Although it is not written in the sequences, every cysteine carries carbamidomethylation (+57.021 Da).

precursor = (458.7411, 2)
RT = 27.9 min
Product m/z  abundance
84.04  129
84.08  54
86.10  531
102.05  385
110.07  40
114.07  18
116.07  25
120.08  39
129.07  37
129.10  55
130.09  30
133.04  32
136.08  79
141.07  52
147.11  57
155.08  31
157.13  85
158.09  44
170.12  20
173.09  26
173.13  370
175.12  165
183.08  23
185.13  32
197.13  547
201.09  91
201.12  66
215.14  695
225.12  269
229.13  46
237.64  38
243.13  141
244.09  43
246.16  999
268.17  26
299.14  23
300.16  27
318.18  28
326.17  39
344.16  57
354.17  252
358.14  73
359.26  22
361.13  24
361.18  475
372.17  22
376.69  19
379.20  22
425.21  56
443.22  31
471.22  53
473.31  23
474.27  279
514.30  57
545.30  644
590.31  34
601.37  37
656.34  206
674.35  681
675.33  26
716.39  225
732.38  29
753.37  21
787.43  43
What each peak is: 175.12 = y1 +R, 246.16 = y2 +A, 361.18 = y3 +D, 474.27 = y4 +I, 237.64 = y4++, 545.30 = y5 +A, 674.35 = y6 +E, 787.43 = y7 +L, 243.13 = b2 +EL, 372.17 = b3 +E, 158.09 = y1-NH3, 229.13 = y2-NH3, 344.16 = y3-NH3, 656.34 = y6-H2O, 225.12 = b2-H2O, 354.17 = b3-H2O, 425.21 = b4-H2O, 102.05 = a1, 215.14 = a2, 157.13 = internal AI-CO, 173.09 = internal EA-CO, 183.08 = internal EA-H2O, 185.13 = internal AI, 201.09 = internal EA, 300.16 = internal AID, 84.04 = imm. E-H2O, 86.10 = imm. L/I
ID: ELEAIDAR (secure, 99%)
Calculated monoisotopic mass: 915.4662 Da; Mass error: +1.6 ppm; Matched intensity: 73%; Backbone bonds with an ion: 7 of 7; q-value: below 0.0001; From protein: Brf1p family coiled coil protein (TGME49_232440, A0A125YMJ4); Precursor neutral mass: 915.468 Da

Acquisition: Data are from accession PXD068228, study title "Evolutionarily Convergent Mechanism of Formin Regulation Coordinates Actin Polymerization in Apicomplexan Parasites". Taxon: Toxoplasma gondii ME49. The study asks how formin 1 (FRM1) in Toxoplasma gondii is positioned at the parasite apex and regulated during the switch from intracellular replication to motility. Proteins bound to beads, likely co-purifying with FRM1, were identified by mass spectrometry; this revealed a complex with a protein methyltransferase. The peptides result from digestion with trypsin. MS instrument: Orbitrap Eclipse.